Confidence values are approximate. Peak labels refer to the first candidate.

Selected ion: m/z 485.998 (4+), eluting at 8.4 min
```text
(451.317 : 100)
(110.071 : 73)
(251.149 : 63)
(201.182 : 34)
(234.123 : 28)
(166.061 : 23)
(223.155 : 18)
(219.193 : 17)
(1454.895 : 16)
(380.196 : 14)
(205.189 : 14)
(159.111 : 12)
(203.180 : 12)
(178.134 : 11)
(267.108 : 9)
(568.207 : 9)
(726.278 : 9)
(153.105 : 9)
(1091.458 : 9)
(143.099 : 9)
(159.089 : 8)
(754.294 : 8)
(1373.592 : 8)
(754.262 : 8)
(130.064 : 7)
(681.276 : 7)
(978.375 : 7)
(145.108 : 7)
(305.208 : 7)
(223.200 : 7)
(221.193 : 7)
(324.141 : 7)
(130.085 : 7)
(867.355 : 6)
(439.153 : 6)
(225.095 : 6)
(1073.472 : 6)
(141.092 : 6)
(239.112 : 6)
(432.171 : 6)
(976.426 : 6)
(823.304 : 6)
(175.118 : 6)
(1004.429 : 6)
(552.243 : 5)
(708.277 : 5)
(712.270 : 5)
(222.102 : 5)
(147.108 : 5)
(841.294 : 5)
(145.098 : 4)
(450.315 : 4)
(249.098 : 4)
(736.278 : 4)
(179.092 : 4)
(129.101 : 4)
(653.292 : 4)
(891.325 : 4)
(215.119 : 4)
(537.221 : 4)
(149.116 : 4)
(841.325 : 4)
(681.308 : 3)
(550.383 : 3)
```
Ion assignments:
* 451.32 = y1 +K[iTRAQ8plex]
* 550.38 = y2 +V
* 251.15 = b2 +LH
* 380.20 = b3 +E
* 552.24 = b5 +GD
* 681.28 = b6 +E
* 867.36 = b7 +W
* 1004.43 = b8 +H
* 1091.46 = b9 +S
* 537.22 = b9-18^2
* 1373.59 = b13-18
* 223.16 = a2
* 976.43 = a8
* 239.11 = internal-HE-28
* 249.10 = internal-HE-18
* 267.11 = internal-HE
* 439.15 = internal-HEGD
* 110.07 = Imm-H
Suggested sequence: LHEGDEWHSVGGSVK[iTRAQ8plex], probability 99%
Modified residues: an iTRAQ 8-plex tag on K15 | Explained intensity: 48% | Bonds covered: 9 of 14 | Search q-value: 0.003 | Neutral mass: 1939.963 Da | Order taken from the database: L1-H2, G4-D5, V10-S13

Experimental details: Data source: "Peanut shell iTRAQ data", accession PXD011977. Sample origin: Arachis hypogaea. Sample details: run type: fraction series; material: shell; extract: high-pH reversed-phase peptide fraction; itraq channels: mixed treatment conditions. The peptides result from digestion with trypsin. Mass spectrometer used: TripleTOF 5600.